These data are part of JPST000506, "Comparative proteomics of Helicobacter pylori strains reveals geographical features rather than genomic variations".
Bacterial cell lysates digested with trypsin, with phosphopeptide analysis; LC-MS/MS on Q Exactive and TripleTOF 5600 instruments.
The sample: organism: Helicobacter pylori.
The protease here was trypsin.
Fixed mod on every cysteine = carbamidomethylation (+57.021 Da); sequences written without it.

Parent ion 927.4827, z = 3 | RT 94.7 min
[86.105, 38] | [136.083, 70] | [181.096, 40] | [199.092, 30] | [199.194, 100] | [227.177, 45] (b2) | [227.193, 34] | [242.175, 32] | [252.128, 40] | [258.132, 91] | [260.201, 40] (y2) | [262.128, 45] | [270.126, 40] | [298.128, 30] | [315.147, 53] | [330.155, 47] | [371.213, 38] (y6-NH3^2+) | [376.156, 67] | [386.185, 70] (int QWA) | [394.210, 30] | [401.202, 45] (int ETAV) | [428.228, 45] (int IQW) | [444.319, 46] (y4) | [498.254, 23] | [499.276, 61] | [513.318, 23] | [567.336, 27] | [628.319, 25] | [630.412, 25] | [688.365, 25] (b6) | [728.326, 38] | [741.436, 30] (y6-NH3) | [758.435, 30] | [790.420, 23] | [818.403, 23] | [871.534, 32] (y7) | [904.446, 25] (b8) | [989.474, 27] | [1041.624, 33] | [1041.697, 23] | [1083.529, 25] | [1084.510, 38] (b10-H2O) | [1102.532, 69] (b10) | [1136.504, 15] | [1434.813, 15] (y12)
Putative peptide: LLEFNADTPTMLYETAVIQWALLK
Confidence: 90%
Runners-up: nothing close
PTMs: none | Molecular formula: C130H202N28O37S | Calculated mass: 2779.4506 Da | Precursor mass error: -8.8 ppm | Intensity explained: 32% | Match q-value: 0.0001 | Precursor neutral mass: 2779.426 Da | Stretches of unproven order: E3-A6, D7-T8, P9-T10, M11-L12, Y13-V17, I18-W20, A21-L22, L23-K24